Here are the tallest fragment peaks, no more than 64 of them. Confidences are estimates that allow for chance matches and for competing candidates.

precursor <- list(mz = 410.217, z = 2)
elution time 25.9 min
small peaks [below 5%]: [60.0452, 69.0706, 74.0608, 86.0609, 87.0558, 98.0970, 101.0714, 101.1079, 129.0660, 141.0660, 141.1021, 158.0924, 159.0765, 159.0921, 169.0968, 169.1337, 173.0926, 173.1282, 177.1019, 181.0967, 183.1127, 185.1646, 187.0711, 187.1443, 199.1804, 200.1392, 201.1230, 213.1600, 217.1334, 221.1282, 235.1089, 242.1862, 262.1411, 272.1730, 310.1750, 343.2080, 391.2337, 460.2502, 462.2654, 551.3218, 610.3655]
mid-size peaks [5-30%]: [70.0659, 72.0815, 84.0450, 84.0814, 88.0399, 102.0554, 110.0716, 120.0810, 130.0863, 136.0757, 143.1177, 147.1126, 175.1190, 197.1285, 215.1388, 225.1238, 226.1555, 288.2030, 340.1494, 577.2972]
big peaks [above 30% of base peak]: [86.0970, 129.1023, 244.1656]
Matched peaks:
| m/z | ion |
|---|---|
| 147.1126 | y1 |
| 244.1656 | y2 |
| 391.2337 | y3 |
| 577.2972 | y5 |
| 129.1023 | y1-18 |
| 130.0863 | y1-17 |
| 226.1555 | y2-18 |
| 225.1238 | b2-18 |
| 340.1494 | b3-18 |
| 102.0554 | a1 |
| 215.1388 | a2 |
| 159.0765 | DA-28 internal |
| 187.0711 | DA internal |
| 70.0659 | imm. P |
| 84.0450 | imm. E-18 |
| 84.0814 | imm. K-17 |
| 86.0970 | imm. L/I |
| 88.0399 | imm. D |
| 101.1079 | imm. K |
| 120.0810 | imm. F |
Best hit: ELDAFPK (confidence 0.99)
PTMs: none
Formula: C38H58N8O12
Calculated mass: 818.4174 Da
Share of listed intensity explained: 61%
Bonds covered: 4 of 6
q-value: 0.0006
From protein: Endoplasmic reticulum-Golgi intermediate compartment protein 2 (ERGIC2, Q96RQ1)
Organism: Homo sapiens

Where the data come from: The sample material stems from Homo sapiens. Conditions of this sample: strain: SW1710; material: cultured cells; genotype: empty vector control; health: urothelial carcinoma; medium: DMEM GlutaMAX with 10% fetal calf serum. Peptides were produced with trypsin as the protease. Spectra were acquired by HCD fragmentation; the instrument was Q Exactive.